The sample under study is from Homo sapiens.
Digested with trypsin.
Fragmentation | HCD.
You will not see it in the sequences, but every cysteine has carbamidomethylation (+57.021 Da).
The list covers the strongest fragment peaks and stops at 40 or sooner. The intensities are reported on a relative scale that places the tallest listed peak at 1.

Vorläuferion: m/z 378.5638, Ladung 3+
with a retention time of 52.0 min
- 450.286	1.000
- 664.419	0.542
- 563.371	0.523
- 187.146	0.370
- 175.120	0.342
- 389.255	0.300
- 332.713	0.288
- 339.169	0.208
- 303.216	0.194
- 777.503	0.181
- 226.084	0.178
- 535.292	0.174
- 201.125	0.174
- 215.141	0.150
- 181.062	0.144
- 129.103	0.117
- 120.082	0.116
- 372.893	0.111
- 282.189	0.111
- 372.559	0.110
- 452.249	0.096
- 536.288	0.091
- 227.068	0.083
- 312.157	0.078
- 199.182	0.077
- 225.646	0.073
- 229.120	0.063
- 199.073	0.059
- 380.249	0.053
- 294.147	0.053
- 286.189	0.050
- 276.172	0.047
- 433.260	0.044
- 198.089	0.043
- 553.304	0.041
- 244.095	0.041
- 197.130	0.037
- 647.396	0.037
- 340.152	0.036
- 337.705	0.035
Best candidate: QDILTIFKR 99%
PTMs: none
Intensity explained: 87%
From protein: ADP-ribosylation factor GTPase-activating protein 3 (ARFGAP3, Q9NP61)
Organism: Homo sapiens
Precursor neutral mass: 1132.670 Da
Fragment ions: 450.286 -> y3 | 664.419 -> y5 | 563.371 -> y4 | 187.146 -> int LT-CO | 175.120 -> y1 | 389.255 -> y6++ | 332.713 -> y5++ | 339.169 -> b3-H2O | 303.216 -> y2 | 777.503 -> y6 | 226.084 -> b2-H2O | 201.125 -> int DI-CO | 215.141 -> int LT | 120.082 -> F immonium | 372.893 -> parent-H2O+++ iso1 | 282.189 -> y4++ | 372.559 -> parent-H2O+++ | 452.249 -> b4-H2O | 227.068 -> b2-NH3 | 225.646 -> y3++ | 229.120 -> int DI | 380.249 -> y6-H2O++ | 286.189 -> y2-NH3 | 276.172 -> int FK | 433.260 -> y3-NH3 | 553.304 -> b5-H2O | 244.095 -> b2 | 197.130 -> int LT-H2O | 647.396 -> y5-NH3 | 340.152 -> b3-NH3